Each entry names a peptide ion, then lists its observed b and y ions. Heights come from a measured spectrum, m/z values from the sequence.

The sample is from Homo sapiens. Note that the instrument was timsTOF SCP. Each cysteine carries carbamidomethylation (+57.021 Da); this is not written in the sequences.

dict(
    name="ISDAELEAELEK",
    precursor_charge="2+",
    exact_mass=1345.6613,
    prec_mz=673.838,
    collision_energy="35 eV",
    peakList=[
    (316.150, 66, "b3"),
    (387.187, 63, "b4"),
    (389.239, 30, "y3"),
    (516.230, 100, "b5"),
    (518.282, 42, "y4"),
    (589.319, 64, "y5"),
    (629.314, 57, "b6"),
    (718.362, 61, "y6"),
    (758.357, 44, "b7"),
    (831.446, 76, "y7"),
    (958.436, 19, "b9"),
    (960.488, 45, "y8"),
    (1031.526, 23, "y9"),
    (1146.552, 21, "y10"),
    (1233.584, 58, "y11")
]
)

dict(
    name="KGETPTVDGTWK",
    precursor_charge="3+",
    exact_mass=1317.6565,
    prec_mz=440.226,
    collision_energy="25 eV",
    peakList=[
    (315.166, 57, "b3"),
    (416.214, 43, "b4"),
    (434.240, 72, "y3"),
    (491.261, 47, "y4"),
    (513.267, 46, "b5"),
    (586.783, 51, "b11(2+)"),
    (606.288, 74, "y5"),
    (614.314, 100, "b6"),
    (705.357, 51, "y6"),
    (806.404, 62, "y7")
]
)

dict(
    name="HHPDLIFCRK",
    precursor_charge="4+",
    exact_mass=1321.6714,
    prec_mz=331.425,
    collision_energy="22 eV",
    peakList=[
    (275.125, 71, "b2"),
    (463.245, 73, "y3"),
    (487.205, 74, "b4"),
    (600.289, 64, "b5"),
    (610.313, 100, "y4"),
    (723.397, 61, "y5"),
    (951.508, 32, "y7")
]
)